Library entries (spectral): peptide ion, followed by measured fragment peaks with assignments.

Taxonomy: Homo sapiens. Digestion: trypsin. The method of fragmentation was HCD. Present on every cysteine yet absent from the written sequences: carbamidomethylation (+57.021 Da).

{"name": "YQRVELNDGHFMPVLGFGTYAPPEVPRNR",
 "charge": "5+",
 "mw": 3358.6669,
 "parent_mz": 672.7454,
 "ions": [[1018.500, 5, "b(8)"], [928.964, 22, "b(16)^2"], [908.447, 6], [900.455, 9, "b(15)^2"], [866.473, 10], [843.912, 33, "b(14)^2"], [829.916, 10], [828.440, 5, "y(15)-18^2"], [809.449, 9], [795.358, 25], [794.379, 9, "b(13)^2"], [781.405, 13, "y(21)^3"], [780.903, 11, "y(14)^2"], [771.898, 17, "y(14)-18^2"], [745.847, 51, "b(12)^2"], [744.925, 8], [743.386, 8, "y(13)-18^2"], [731.854, 8], [707.385, 5], [687.416, 6], [680.330, 35, "b(11)^2"], [678.858, 37, "y(12)^2"], [669.851, 23, "y(12)-18^2"], [667.344, 5], [666.332, 12], [650.348, 18, "y(11)^2"], [648.281, 9], [606.794, 24, "b(10)^2"], [599.823, 37, "y(10)^2"], [592.797, 12], [559.299, 6], [518.291, 53, "y(9)^2"], [515.255, 8], [514.936, 6], [482.772, 100, "y(8)^2"], [474.259, 15, "y(8)-17^2"], [453.888, 5, "b(11)^3"], [446.904, 12], [434.246, 15, "y(7)^2"], [398.180, 5], [322.183, 15, "y(8)^3"], [321.197, 13, "y(5)^2"], [304.131, 7], [275.173, 7], [237.124, 7], [233.166, 6], [215.140, 7], [213.161, 12, "int VL"], [205.098, 8, "int GF"], [201.125, 6], [197.130, 7, "int PV"], [185.166, 31, "int VL-28"], [177.103, 13, "int GF-28"], [175.120, 8, "y(1)"], [173.129, 6], [169.134, 10, "int PV-28"], [159.077, 6, "int GT"], [147.114, 11], [141.103, 5], [136.076, 42, "imm Y"], [131.082, 5, "int GT-28"], [129.103, 9], [120.082, 98, "imm F"], [110.072, 12, "imm H"]]}
Estimated probability: 99%

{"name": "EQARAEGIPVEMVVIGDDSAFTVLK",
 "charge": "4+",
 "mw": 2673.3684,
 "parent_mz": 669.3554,
 "ions": [[1264.666, 8], [1180.604, 18, "b(11)"], [1165.615, 24, "y(11)"], [1054.554, 12], [1052.531, 85, "y(10)"], [1034.527, 10, "b(10)-17"], [995.515, 24, "y(9)"], [881.468, 8], [880.486, 12, "y(8)"], [855.436, 100, "b(8)"], [837.425, 42, "b(8)-18"], [827.446, 16, "a(8)"], [812.441, 7], [810.417, 8], [765.462, 11, "y(7)"], [742.344, 18, "b(7)"], [741.420, 14], [724.339, 19, "b(7)-18"], [706.353, 8], [705.860, 13, "b(13)^2"], [667.320, 7, "b(6)-18"], [656.325, 38, "b(12)^2"], [655.352, 18, "int PVEMVV"], [649.315, 8], [607.387, 12, "y(5)"], [599.784, 11], [590.805, 88, "b(11)^2"], [583.307, 8, "y(11)^2"], [576.805, 7], [556.283, 21, "b(5)"], [534.265, 12], [528.288, 8, "a(5)"], [526.282, 17, "b(10)^2"], [476.749, 18, "b(9)^2"], [460.315, 13, "y(4)"], [457.214, 29, "int PVEM"], [428.219, 7, "b(8)^2"], [414.223, 9], [371.212, 8], [326.173, 91, "int PVE"], [260.199, 18, "y(2)"], [231.117, 12, "int MV"], [203.122, 10, "int MV-28"], [201.125, 13, "int TV"], [197.130, 29, "int PV"], [185.166, 18], [183.150, 7], [173.130, 11, "int TV-28"], [171.151, 7], [171.114, 14, "int GI"], [169.135, 21, "int PV-28"], [159.092, 13], [155.119, 8], [147.114, 28, "y(1)"], [143.119, 12, "int GI-28"], [136.076, 21], [130.087, 14, "y(1)-17"], [130.066, 12], [129.103, 23, "y(1)-18"], [120.082, 46, "imm F"], [110.072, 12], [104.054, 33, "imm M"], [102.056, 13, "a(1)"], [101.072, 9, "imm Q"]]}
Estimated probability: 99%

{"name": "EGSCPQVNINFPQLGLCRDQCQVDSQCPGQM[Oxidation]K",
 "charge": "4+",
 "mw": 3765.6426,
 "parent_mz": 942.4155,
 "ions": [[1310.684, 19], [1261.063, 74, "y(21)^2"], [1253.031, 18], [1246.547, 37, "b(11)"], [1230.531, 17], [1229.564, 36], [1229.045, 35, "b(21)-17^2"], [1213.026, 9], [1205.005, 8], [1165.494, 19, "y(10)"], [1148.994, 35, "y(19)^2 13C"], [1148.493, 19, "y(19)^2"], [1117.481, 9], [1116.998, 9], [1116.473, 9], [1101.495, 9, "y(10)-64"], [1099.472, 28, "b(10)"], [1093.938, 9], [1091.958, 67, "y(18)^2"], [1083.444, 10, "y(18)-17^2"], [1067.423, 10], [1066.433, 50, "y(9)"], [1059.962, 9, "y(18)-64^2"], [1052.432, 10], [1006.895, 17, "y(16)^2"], [1003.417, 10], [985.435, 10, "b(9)"], [951.403, 43, "y(8)"], [872.357, 27, "b(8)"], [865.445, 22], [864.368, 9, "y(7)"], [841.371, 73], [841.047, 49, "y(21)^3"], [835.361, 19], [829.365, 8], [820.040, 8], [813.416, 19], [785.857, 17], [773.401, 32], [767.341, 9], [758.308, 29, "b(7)"], [740.299, 30, "b(7)-18"], [736.307, 26, "y(6)"], [695.343, 44], [678.805, 18], [623.775, 20], [582.262, 100], [576.279, 82, "y(5)"], [512.281, 25, "y(5)-64"], [507.225, 10], [434.132, 22, "b(4)"], [416.122, 11, "b(4)-18"], [342.175, 8, "int QVN"], [339.202, 9, "int PQL"], [325.183, 14, "int PQV"], [294.147, 22, "y(2)"], [288.644, 24, "y(5)^2"], [228.134, 8, "int QV"], [226.118, 72, "int PQ"], [204.087, 15], [138.054, 10], [120.081, 47, "imm F"], [115.086, 8], [101.071, 9, "imm Q"]]}
Estimated probability: 99%

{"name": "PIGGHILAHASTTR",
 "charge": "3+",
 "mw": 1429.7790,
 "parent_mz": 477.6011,
 "ions": [[969.549, 26, "y(9)"], [856.466, 82, "y(8)"], [839.446, 3, "y(8)-17"], [759.451, 11, "b(8)"], [757.416, 4], [743.382, 63, "y(7)"], [688.418, 6, "b(7)"], [686.374, 4], [672.344, 54, "y(6)"], [667.373, 42, "y(13)^2"], [662.401, 3], [658.867, 4], [658.375, 7], [610.830, 88, "y(12)^2"], [601.825, 5, "y(12)-18^2"], [593.313, 4], [591.360, 4], [582.317, 7, "y(11)^2"], [575.333, 10, "b(6)"], [553.809, 13, "y(10)^2"], [549.317, 15], [547.337, 4, "a(6)"], [535.285, 60, "y(5)"], [485.280, 8, "y(9)^2"], [464.248, 30, "y(4)"], [462.247, 27, "b(5)"], [450.285, 9], [448.761, 6, "b(9)^2"], [445.919, 4], [445.251, 8, "y(13)^3"], [436.234, 4], [435.263, 7], [434.763, 6], [434.254, 6, "a(5)"], [428.735, 4, "y(8)^2"], [407.556, 5, "y(12)^3"], [378.654, 5], [377.215, 4, "y(3)"], [372.193, 9, "y(7)^2"], [365.194, 42, "int IGGH"], [344.712, 3, "b(7)^2"], [337.205, 16], [336.676, 20, "y(6)^2"], [308.172, 4, "int GHI"], [288.169, 7, "b(6)^2"], [252.110, 51, "int GGH"], [251.151, 6, "int HI"], [234.099, 9], [231.627, 4, "b(5)^2"], [231.160, 37], [224.115, 5, "y(4)-17^2"], [223.155, 5, "int HI-28"], [211.145, 14, "b(2)"], [209.104, 6, "int AH"], [195.088, 6, "int GH"], [189.113, 9, "y(3)^2"], [183.150, 100, "a(2)"], [181.109, 4, "int AH-28"], [175.120, 11, "y(1)"], [171.102, 26], [129.103, 6], [129.055, 13], [111.045, 5], [110.072, 40, "imm H"]]}
Estimated probability: 99%